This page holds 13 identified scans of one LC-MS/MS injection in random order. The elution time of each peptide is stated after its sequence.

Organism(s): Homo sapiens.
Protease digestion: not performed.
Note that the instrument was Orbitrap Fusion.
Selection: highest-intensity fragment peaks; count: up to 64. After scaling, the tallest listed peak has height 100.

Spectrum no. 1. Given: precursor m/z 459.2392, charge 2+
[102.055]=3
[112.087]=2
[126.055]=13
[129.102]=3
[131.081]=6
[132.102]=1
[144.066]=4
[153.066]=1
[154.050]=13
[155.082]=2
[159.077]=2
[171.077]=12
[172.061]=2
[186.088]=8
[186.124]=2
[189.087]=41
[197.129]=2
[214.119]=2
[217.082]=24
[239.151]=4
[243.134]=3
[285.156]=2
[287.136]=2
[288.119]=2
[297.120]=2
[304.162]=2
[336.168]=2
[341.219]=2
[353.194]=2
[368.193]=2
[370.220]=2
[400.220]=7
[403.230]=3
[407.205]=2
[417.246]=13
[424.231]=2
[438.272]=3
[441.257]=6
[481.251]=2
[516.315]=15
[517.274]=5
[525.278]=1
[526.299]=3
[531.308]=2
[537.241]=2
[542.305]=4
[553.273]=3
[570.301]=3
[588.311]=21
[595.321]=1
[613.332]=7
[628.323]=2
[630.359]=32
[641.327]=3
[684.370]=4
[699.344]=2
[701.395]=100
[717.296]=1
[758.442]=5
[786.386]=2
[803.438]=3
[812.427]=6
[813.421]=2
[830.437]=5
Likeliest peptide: SEANVREI (0.95)
Annotation: 132.102 (y1), 417.246 (y3), 516.315 (y4), 630.359 (y5), 701.395 (y6), 830.437 (y7), 217.082 (b2), 288.119 (b3), 243.134 (y2-H2O), 400.220 (y3-NH3), 613.332 (y5-NH3), 684.370 (y6-NH3), 812.427 (y7-H2O), 189.087 (a2), 186.088 (internal AN), 186.124 (internal NV-CO), 214.119 (internal NV), 285.156 (internal ANV), 370.220 (internal NVR), 441.257 (internal ANVR), 102.055 (Imm-E), 112.087 (Imm-R-NH3)
RT (min): 26.8

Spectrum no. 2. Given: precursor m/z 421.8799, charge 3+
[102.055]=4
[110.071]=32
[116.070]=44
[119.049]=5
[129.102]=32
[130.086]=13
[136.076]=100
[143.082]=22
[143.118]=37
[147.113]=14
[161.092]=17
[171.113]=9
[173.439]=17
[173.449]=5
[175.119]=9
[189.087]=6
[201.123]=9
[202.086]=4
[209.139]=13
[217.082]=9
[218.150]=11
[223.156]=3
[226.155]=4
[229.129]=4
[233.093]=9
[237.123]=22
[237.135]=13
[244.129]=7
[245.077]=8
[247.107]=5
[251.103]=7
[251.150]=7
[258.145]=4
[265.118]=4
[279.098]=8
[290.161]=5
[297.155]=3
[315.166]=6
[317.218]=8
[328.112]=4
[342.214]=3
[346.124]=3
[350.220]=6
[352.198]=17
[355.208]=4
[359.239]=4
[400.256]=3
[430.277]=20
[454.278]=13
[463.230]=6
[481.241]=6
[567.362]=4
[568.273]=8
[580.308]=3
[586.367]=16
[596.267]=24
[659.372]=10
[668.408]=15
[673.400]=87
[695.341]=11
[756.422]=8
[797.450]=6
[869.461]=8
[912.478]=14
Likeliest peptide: STYDETLHVAK (0.99)
Annotation: 147.113 (y1), 218.150 (y2), 317.218 (y3), 454.278 (y4), 567.362 (y5), 668.408 (y6), 797.450 (y7), 912.478 (y8), 189.087 (b2), 129.102 (y1-H2O), 130.086 (y1-NH3), 201.123 (y2-NH3), 161.092 (a2), 328.112 (internal DET-H2O), 346.124 (internal DET), 350.220 (internal LHV), 352.198 (internal TLH), 481.241 (internal ETLH), 102.055 (Imm-E), 110.071 (Imm-H), 136.076 (Imm-Y)
RT (min): 30.3

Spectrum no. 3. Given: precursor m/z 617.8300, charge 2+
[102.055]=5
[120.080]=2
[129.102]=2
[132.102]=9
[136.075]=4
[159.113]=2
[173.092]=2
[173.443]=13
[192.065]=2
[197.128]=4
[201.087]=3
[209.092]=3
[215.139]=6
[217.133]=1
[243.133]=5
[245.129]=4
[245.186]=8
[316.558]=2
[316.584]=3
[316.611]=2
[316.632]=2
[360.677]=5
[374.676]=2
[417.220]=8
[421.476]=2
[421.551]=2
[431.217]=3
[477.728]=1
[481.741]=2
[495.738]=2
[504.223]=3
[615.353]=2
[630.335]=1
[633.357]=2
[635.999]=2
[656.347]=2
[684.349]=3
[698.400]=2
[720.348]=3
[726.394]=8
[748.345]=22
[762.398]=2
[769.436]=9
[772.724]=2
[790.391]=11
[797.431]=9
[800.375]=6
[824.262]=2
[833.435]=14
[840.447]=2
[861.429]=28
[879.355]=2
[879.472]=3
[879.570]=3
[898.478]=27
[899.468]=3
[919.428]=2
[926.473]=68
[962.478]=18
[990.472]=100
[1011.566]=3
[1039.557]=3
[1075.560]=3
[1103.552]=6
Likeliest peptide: AEM(ox)RPFIEII (0.99)
Annotation: 132.102 (y1), 245.186 (y2), 201.087 (b2), 504.223 (b4), 748.345 (b6), 374.676 (b6^2+), 861.429 (b7), 431.217 (b7^2+), 990.472 (b8), 495.738 (b8^2+), 1103.552 (b9), 684.349 (b6-CH4SO), 797.431 (b7-CH4SO), 926.473 (b8-CH4SO), 1039.557 (b9-CH4SO), 173.092 (a2), 720.348 (a6), 833.435 (a7), 962.478 (a8), 1075.560 (a9), 102.055 (Imm-E), 120.080 (Imm-F)
RT (min): 81.3

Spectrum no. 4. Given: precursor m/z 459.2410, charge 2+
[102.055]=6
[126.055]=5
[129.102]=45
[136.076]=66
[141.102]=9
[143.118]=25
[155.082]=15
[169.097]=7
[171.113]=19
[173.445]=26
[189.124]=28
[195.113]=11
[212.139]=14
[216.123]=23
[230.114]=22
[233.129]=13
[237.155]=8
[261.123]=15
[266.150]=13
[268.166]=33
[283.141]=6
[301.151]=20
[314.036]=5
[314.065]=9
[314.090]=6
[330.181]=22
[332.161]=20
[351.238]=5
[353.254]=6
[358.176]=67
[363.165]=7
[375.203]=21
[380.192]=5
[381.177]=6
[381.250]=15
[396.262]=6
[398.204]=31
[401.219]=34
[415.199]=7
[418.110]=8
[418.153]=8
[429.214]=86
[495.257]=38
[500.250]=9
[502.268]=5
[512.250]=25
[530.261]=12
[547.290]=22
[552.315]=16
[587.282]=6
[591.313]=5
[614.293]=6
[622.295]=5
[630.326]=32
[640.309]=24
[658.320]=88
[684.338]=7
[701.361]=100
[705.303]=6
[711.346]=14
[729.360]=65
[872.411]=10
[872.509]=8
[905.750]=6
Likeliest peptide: TQAPPYAVA (0.98)
Annotation: 189.124 (y2), 230.114 (b2), 301.151 (b3), 398.204 (b4), 495.257 (b5), 658.320 (b6), 729.360 (b7), 171.113 (y2-H2O), 283.141 (b3-H2O), 380.192 (b4-H2O), 381.177 (b4-NH3), 640.309 (b6-H2O), 711.346 (b7-H2O), 630.326 (a6), 701.361 (a7), 266.150 (internal APP), 332.161 (internal PYA), 358.176 (internal PPY), 429.214 (internal APPY), 136.076 (Imm-Y)
RT (min): 45.3

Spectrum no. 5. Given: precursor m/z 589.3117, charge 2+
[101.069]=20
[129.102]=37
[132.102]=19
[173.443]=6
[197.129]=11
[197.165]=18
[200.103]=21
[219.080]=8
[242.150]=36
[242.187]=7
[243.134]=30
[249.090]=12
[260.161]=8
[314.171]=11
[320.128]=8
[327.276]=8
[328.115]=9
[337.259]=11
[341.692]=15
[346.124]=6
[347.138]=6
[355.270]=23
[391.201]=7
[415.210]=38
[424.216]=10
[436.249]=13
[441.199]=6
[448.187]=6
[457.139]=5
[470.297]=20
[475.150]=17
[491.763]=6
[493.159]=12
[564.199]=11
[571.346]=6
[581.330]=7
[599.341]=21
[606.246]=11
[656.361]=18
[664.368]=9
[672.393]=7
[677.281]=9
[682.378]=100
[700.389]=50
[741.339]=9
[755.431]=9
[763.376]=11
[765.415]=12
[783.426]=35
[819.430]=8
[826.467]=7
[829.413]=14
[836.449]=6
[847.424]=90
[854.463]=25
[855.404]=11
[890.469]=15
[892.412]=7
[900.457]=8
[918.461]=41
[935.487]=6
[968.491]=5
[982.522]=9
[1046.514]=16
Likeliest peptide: KIIDETM(ox)AQL (0.99)
Annotation: 132.102 (y1), 260.161 (y2), 242.187 (b2), 355.270 (b3), 470.297 (b4), 599.341 (b5), 700.389 (b6), 847.424 (b7), 424.216 (b7^2+), 918.461 (b8), 1046.514 (b9), 242.150 (y2-H2O), 243.134 (y2-NH3), 314.171 (y3-NH3), 337.259 (b3-H2O), 581.330 (b5-H2O), 682.378 (b6-H2O), 341.692 (b6-H2O^2+), 783.426 (b7-CH4SO), 829.413 (b7-H2O), 415.210 (b7-H2O^2+), 854.463 (b8-CH4SO), 900.457 (b8-H2O), 982.522 (b9-CH4SO), 327.276 (a3), 571.346 (a5), 672.393 (a6), 819.430 (a7), 890.469 (a8), 200.103 (internal AQ), 219.080 (internal M(ox)A), 249.090 (internal TM(ox)), 320.128 (internal TM(ox)A), 328.115 (internal DET-H2O), 346.124 (internal DET), 347.138 (internal M(ox)AQ), 448.187 (internal TM(ox)AQ), 493.159 (internal DETM(ox))
RT (min): 44.3

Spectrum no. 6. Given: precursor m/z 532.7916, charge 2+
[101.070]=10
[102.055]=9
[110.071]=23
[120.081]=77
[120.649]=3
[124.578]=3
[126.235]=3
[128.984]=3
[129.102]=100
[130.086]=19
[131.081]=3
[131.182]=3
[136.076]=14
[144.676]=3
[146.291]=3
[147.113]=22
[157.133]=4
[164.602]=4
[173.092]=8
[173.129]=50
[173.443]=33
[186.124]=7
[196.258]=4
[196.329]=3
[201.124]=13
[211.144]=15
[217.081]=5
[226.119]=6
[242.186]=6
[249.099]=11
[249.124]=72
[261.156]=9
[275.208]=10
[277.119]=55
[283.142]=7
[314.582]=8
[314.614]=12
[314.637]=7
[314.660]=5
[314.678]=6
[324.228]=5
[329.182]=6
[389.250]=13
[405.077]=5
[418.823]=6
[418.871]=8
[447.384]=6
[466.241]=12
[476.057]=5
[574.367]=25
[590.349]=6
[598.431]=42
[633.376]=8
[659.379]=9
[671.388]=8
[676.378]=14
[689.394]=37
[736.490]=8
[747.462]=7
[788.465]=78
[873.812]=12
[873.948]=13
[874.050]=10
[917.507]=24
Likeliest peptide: FEVDGKKNK (0.99)
Annotation: 147.113 (y1), 261.156 (y2), 389.250 (y3), 574.367 (y5), 689.394 (y6), 788.465 (y7), 917.507 (y8), 277.119 (b2), 129.102 (y1-H2O), 130.086 (y1-NH3), 671.388 (y6-H2O), 249.124 (a2), 186.124 (internal GK), 102.055 (Imm-E), 120.081 (Imm-F)
RT (min): 34.9

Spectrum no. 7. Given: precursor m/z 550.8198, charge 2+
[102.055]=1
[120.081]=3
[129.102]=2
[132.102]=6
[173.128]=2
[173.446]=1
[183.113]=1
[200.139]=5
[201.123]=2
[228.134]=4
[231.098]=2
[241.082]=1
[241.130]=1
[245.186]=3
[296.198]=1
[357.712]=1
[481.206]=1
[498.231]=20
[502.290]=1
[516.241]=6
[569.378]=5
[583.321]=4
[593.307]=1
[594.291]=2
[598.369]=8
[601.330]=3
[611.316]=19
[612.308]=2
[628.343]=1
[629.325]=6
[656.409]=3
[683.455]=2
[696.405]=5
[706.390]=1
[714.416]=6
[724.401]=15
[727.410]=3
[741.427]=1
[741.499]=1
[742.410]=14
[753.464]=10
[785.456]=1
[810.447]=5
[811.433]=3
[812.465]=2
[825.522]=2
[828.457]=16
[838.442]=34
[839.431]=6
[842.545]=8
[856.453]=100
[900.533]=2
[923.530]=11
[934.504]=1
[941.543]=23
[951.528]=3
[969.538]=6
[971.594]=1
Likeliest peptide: EETRLLNIL (0.99)
Annotation: 132.102 (y1), 245.186 (y2), 741.499 (y6), 842.545 (y7), 971.594 (y8), 516.241 (b4), 629.325 (b5), 742.410 (b6), 856.453 (b7), 969.538 (b8), 825.522 (y7-NH3), 241.082 (b2-H2O), 498.231 (b4-H2O), 611.316 (b5-H2O), 724.401 (b6-H2O), 838.442 (b7-H2O), 839.431 (b7-NH3), 951.528 (b8-H2O), 102.055 (a1), 231.098 (a2), 601.330 (a5), 714.416 (a6), 828.457 (a7), 941.543 (a8), 200.139 (internal LN-CO), 228.134 (internal LN)
RT (min): 79.4

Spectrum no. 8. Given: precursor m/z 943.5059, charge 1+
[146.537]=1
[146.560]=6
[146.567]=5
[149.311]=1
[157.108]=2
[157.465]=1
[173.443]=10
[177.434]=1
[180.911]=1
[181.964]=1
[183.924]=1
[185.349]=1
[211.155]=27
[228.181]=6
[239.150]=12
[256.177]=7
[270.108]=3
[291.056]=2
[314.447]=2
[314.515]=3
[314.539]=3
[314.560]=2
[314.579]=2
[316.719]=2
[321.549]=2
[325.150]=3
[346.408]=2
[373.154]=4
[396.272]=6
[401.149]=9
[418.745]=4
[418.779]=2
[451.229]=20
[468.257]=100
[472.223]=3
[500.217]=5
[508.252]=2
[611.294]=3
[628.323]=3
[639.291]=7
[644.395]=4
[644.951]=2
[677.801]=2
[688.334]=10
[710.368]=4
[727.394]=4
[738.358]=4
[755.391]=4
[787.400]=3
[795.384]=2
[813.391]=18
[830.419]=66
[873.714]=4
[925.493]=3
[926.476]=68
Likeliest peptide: RVPDGMVGL (0.99)
Annotation: 688.334 (y7), 787.400 (y8), 256.177 (b2), 468.257 (b4), 755.391 (b7), 451.229 (b4-NH3), 508.252 (b5-NH3), 639.291 (b6-NH3), 738.358 (b7-NH3), 795.384 (b8-NH3), 228.181 (a2), 727.394 (a7), 925.493 (precursor-H2O), 926.476 (precursor-NH3), 270.108 (internal PDG), 401.149 (internal PDGM), 500.217 (internal PDGMV)
RT (min): 52.4

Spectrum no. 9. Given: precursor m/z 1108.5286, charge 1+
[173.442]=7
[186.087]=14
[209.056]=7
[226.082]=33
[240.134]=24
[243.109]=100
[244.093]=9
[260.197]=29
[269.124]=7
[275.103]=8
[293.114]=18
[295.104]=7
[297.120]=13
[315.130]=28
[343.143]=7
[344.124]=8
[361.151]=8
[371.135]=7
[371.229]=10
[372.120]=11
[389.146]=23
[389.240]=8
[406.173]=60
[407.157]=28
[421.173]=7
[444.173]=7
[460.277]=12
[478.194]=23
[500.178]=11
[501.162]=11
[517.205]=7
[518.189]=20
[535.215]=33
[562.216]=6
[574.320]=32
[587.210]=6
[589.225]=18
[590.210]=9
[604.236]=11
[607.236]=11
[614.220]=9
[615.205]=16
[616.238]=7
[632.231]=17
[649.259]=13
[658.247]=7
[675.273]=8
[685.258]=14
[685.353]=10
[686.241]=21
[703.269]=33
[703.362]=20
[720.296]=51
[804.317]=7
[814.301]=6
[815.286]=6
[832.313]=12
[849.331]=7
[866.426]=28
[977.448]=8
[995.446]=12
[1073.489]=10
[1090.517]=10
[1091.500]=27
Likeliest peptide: NQYENAEKL (0.99)
Annotation: 260.197 (y2), 389.240 (y3), 460.277 (y4), 574.320 (y5), 703.362 (y6), 866.426 (y7), 243.109 (b2), 406.173 (b3), 535.215 (b4), 649.259 (b5), 720.296 (b6), 849.331 (b7), 371.229 (y3-H2O), 685.353 (y6-H2O), 517.205 (b4-H2O), 518.189 (b4-NH3), 632.231 (b5-NH3), 703.269 (b6-NH3), 832.313 (b7-NH3), 1090.517 (precursor-H2O), 1091.500 (precursor-NH3), 186.087 (internal NA), 226.082 (internal EN-H2O), 244.093 (internal EN), 275.103 (internal YE-H2O), 293.114 (internal YE), 297.120 (internal ENA-H2O), 315.130 (internal ENA), 389.146 (internal YEN-H2O), 407.157 (internal YEN), 421.173 (internal QYE), 444.173 (internal ENAE), 478.194 (internal YENA)
RT (min): 30.0

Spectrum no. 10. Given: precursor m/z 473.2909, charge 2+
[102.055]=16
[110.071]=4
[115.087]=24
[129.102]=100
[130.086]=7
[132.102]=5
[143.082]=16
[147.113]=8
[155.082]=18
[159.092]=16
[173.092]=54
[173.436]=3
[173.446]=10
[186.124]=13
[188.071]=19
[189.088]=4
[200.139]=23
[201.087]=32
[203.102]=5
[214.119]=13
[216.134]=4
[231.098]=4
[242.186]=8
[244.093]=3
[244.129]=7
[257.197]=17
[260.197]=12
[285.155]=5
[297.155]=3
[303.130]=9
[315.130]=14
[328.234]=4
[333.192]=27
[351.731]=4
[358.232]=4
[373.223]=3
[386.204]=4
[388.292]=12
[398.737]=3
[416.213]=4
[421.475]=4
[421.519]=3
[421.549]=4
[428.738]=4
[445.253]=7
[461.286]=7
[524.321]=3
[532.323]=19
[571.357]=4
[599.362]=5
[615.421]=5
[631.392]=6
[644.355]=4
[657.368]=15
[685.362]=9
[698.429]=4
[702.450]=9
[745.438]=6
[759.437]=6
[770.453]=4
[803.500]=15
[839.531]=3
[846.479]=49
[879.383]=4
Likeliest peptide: AATSNLKKL (0.99)
Annotation: 132.102 (y1), 260.197 (y2), 388.292 (y3), 615.421 (y5), 702.450 (y6), 351.731 (y6^2+), 803.500 (y7), 143.082 (b2), 244.129 (b3), 242.186 (y2-H2O), 398.737 (b8-H2O^2+), 115.087 (a2), 216.134 (a3)
Likely also present: AENVAKKW (2+), giving 201.087 (b2), 315.130 (b3), 333.192 (y2), 461.286 (y3), 532.323 (y4), 631.392 (y5), 745.438 (y6)
RT (min): 22.7

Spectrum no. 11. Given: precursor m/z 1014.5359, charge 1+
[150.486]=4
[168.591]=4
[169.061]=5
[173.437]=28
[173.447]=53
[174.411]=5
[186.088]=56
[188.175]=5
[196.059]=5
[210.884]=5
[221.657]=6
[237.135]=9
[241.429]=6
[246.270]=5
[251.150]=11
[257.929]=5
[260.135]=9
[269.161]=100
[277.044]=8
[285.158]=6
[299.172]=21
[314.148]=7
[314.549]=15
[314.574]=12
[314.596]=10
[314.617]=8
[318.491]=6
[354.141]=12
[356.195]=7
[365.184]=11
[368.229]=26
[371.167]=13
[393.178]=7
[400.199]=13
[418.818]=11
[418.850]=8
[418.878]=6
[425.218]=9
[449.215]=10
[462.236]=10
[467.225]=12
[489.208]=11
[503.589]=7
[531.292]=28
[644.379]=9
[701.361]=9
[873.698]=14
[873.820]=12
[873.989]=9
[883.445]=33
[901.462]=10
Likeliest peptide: GQGQIYVHL (0.99)
Annotation: 269.161 (y2), 368.229 (y3), 531.292 (y4), 644.379 (y5), 186.088 (b2), 371.167 (b4), 883.445 (b8), 251.150 (y2-H2O), 354.141 (b4-NH3), 467.225 (b5-NH3), 237.135 (internal VH), 299.172 (internal GQI), 314.148 (internal QGQ), 400.199 (internal YVH), 462.236 (internal GQIY)
RT (min): 50.9

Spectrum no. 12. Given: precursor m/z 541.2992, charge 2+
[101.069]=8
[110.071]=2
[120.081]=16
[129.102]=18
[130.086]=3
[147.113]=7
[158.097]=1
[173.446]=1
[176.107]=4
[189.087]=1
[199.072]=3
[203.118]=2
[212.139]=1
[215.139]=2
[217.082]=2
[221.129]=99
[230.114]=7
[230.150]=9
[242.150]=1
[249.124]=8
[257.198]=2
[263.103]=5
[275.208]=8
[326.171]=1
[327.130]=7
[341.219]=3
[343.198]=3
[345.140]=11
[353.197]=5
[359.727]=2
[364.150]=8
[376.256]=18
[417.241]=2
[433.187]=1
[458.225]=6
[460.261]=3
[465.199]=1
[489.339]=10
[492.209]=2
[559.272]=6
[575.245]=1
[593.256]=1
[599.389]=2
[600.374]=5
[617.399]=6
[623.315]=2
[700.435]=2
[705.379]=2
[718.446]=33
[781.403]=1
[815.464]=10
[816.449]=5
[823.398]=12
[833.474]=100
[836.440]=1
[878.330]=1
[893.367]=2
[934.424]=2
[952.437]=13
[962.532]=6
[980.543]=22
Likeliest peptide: TFDTQITKK (0.99)
Annotation: 147.113 (y1), 275.208 (y2), 376.256 (y3), 489.339 (y4), 617.399 (y5), 718.446 (y6), 359.727 (y6^2+), 833.474 (y7), 417.241 (y7^2+), 980.543 (y8), 249.124 (b2), 364.150 (b3), 465.199 (b4), 593.256 (b5), 129.102 (y1-H2O), 130.086 (y1-NH3), 257.198 (y2-H2O), 599.389 (y5-H2O), 600.374 (y5-NH3), 700.435 (y6-H2O), 815.464 (y7-H2O), 816.449 (y7-NH3), 962.532 (y8-H2O), 575.245 (b5-H2O), 221.129 (a2), 189.087 (internal DT-CO), 199.072 (internal DT-H2O), 212.139 (internal TK-H2O), 215.139 (internal IT), 217.082 (internal DT), 230.114 (internal TQ), 230.150 (internal TK), 242.150 (internal QI), 263.103 (internal FD), 327.130 (internal DTQ-H2O), 343.198 (internal TQI), 345.140 (internal DTQ), 458.225 (internal DTQI), 492.209 (internal FDTQ), 120.081 (Imm-F)
RT (min): 25.6

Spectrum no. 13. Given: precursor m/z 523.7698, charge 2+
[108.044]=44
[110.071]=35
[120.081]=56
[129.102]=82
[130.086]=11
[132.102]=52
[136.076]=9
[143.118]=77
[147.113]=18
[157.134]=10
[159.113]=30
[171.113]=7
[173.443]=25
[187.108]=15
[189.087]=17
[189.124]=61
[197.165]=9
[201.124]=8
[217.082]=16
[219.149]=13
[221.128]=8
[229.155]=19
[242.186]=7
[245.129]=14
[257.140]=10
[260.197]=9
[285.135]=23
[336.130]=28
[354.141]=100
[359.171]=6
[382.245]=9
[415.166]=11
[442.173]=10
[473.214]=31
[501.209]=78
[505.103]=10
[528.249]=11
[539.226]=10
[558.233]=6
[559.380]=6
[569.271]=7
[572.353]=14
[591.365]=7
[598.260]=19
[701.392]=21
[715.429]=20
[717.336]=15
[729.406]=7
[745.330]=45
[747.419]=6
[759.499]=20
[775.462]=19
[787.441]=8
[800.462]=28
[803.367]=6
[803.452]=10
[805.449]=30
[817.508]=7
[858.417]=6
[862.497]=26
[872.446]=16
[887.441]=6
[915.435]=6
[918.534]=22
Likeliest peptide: SEHFPFLGI (0.99)
Annotation: 132.102 (y1), 189.124 (y2), 217.082 (b2), 354.141 (b3), 501.209 (b4), 598.260 (b5), 745.330 (b6), 858.417 (b7), 915.435 (b8), 171.113 (y2-H2O), 336.130 (b3-H2O), 189.087 (a2), 473.214 (a4), 717.336 (a6), 887.441 (a8), 110.071 (Imm-H), 120.081 (Imm-F)
RT (min): 109.2